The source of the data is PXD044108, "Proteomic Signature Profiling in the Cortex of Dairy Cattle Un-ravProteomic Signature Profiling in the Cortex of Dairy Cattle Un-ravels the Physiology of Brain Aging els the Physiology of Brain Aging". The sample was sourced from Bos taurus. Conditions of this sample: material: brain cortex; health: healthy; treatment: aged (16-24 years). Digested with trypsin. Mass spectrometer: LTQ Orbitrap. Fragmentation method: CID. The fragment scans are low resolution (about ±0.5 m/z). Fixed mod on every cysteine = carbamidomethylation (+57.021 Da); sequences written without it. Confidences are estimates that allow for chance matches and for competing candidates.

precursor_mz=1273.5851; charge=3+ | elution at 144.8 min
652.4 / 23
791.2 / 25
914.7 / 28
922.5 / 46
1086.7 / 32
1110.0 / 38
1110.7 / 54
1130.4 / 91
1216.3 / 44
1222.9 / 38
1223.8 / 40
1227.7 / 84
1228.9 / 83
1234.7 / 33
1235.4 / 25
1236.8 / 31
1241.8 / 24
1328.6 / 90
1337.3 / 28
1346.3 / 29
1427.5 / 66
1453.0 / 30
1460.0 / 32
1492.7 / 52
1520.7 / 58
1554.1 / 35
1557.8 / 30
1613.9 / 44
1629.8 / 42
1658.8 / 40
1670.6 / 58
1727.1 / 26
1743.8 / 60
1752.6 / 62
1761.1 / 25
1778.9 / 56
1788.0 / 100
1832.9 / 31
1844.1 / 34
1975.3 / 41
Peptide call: SIQYTDAGEYVCTASNTIGQDSQSMYLEVQYAPK as its M+1 isotope [likely]; or SIQYTDAGEYVCTASN[Deamidated]TIGQDSQSMYLEVQYAPK [unlikely]
Protein: Neural cell adhesion molecule 1 (NCAM1, P31836)
Annotated peaks for the first candidate: 922.5 b17-H2O++ or y16++; 1086.7 y19++; 1110.7 y9; 1130.4 y20++; 1216.3 y22++; 1227.7 b11; 1236.8 b23-H2O++; 1241.8 y10; 1328.6 y11; 1427.5 y25++; 1492.7 b27++; 1520.7 y27++; 1658.8 y14; 1752.6 b31++; 1761.1 b16; 1778.9 b32-H2O++; 1788.0 b32++; 1844.1 y16